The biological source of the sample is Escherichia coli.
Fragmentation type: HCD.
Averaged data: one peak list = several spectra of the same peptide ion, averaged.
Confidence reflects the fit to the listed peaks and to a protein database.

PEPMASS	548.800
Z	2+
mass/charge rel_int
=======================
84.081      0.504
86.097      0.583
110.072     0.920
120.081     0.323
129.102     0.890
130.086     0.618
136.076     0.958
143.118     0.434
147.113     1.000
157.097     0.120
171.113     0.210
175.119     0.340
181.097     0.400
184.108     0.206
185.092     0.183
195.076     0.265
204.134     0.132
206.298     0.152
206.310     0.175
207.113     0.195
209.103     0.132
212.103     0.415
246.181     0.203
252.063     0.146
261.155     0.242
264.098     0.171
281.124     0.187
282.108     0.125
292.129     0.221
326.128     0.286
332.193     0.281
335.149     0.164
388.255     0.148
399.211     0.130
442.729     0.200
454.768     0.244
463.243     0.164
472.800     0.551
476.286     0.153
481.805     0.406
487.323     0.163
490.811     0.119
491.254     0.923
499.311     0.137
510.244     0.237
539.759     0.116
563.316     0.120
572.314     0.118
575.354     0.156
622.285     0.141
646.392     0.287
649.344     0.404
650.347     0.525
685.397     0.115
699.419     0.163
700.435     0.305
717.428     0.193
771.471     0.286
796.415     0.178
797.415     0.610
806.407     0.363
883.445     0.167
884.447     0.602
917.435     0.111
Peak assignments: {"147.11": "y1", "204.13": "y2", "261.16": "y3", "332.19": "y4", "700.44": "y8", "771.47": "y9", "454.77": "y10++", "326.13": "b3", "129.10": "y1-H2O", "130.09": "y1-NH3", "84.08": "immonium K-NH3", "86.10": "immonium L/I", "110.07": "immonium H"}
Ranked matches:
- MGHAGAII[Methyl]AGGK: confident
Calculated monoisotopic mass: 1095.5859 Da; Order not shown by the fragments: M1-G2, G5-I8